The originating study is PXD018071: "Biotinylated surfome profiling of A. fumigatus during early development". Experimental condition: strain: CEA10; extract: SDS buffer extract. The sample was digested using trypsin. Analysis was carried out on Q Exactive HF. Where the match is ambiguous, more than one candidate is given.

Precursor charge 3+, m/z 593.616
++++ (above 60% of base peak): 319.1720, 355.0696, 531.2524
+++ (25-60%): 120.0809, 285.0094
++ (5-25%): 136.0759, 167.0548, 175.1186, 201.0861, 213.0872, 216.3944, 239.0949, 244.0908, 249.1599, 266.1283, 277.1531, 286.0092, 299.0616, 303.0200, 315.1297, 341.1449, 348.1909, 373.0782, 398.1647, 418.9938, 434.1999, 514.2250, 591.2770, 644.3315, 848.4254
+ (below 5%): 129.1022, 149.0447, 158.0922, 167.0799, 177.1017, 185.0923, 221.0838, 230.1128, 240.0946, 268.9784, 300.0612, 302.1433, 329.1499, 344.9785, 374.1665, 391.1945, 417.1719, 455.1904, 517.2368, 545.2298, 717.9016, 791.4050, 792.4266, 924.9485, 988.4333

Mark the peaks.
ion	m/z
F immonium	120.0809
Y immonium	136.0759
y1-NH3	158.0922
y1	175.1186
internal PD-CO	185.0923
internal AE	201.0861
internal PD	213.0872
internal EN	244.0908
a2	249.1599
y5 2+	266.1283
b2	277.1531
y3-NH3	302.1433
internal AEN	315.1297
y3	319.1720
internal ENP	341.1449
b3	348.1909
internal PDQG	398.1647
y4-NH3	417.1719
y4	434.1999
internal NPDQ	455.1904
y5-NH3	514.2250
y5	531.2524
b5	591.2770
y6	644.3315
y7	791.4050
y8	848.4254
b9	988.4333

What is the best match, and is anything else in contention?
{"IYAENPDQGFIPDSGR": 0.99}

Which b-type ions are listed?
b2, b3, b5 and b9.

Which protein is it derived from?
3-methylcrotonyl-CoA carboxylase subunit alpha (MccA) (KXV57_004123, A0A9P8NIW8), residues 377 to 392.

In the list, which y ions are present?
y1, y3, y4, y5, y6, y7 and y8.

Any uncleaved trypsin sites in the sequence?
No, none.